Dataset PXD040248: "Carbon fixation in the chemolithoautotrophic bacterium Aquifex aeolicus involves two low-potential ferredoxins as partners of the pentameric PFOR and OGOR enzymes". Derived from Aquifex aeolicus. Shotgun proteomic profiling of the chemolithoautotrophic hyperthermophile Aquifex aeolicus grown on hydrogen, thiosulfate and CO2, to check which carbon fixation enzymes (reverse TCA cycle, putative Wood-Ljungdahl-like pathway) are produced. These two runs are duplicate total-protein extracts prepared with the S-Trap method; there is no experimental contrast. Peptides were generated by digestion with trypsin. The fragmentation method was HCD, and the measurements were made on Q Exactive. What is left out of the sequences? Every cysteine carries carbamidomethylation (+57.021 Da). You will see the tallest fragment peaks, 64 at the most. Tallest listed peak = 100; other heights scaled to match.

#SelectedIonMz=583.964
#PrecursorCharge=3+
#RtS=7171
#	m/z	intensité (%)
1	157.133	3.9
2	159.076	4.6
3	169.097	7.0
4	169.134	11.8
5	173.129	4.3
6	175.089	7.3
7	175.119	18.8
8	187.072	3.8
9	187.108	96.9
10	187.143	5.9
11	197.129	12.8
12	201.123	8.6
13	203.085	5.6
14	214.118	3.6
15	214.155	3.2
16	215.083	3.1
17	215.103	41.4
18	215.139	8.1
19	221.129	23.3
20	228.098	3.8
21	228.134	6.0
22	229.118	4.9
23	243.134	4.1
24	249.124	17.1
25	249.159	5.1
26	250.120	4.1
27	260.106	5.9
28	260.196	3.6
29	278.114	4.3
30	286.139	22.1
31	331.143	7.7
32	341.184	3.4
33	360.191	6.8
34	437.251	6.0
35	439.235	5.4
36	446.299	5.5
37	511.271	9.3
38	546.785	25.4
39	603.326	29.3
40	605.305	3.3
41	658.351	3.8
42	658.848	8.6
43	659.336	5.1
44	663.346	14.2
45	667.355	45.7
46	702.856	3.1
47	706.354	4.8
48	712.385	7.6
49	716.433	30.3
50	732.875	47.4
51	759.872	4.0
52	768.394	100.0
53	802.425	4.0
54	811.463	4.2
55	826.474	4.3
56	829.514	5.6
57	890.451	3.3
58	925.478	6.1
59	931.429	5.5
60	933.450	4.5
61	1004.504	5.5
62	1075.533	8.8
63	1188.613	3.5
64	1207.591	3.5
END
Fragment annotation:
m/z 768.394: y13²⁺
m/z 187.108: a2
m/z 732.875: y12²⁺
m/z 667.355: y11²⁺
m/z 215.103: b2
m/z 603.326: y10²⁺
m/z 546.785: y9²⁺
m/z 286.139: b3
m/z 175.119: y1
m/z 663.346: y5
m/z 511.271: y8²⁺
m/z 1075.533: y9-NH3
m/z 658.848: y11-NH3²⁺
m/z 331.143: AMQ internal
m/z 175.089: AM-CO internal
m/z 437.251: y3
m/z 260.106: MQ internal
m/z 203.085: AM internal
m/z 931.429: b9
m/z 1004.504: y8-NH3
m/z 802.425: y6-NH3
m/z 658.351: y11-H2O²⁺
m/z 1188.613: y10-NH3
Likeliest peptide: DVAMQIAAMRPEYVR
Posterior probability: 0.99
Other contenders: -
Mods: none | Chemical formula: C75H124N22O22S2 | Theoretical neutral mass: 1748.8702 Da | Share of listed intensity explained: 66% | Bonds covered: 10 of 14 | From protein: Elongation factor Ts (tsf, O66930) | Protein's organism: Aquifex aeolicus | Neutral mass: 1748.870 Da | Cleavage: one end was not made by the enzyme | Residues the ladder does not order: D1-V2, A8-M9, P11-E12, Y13-V14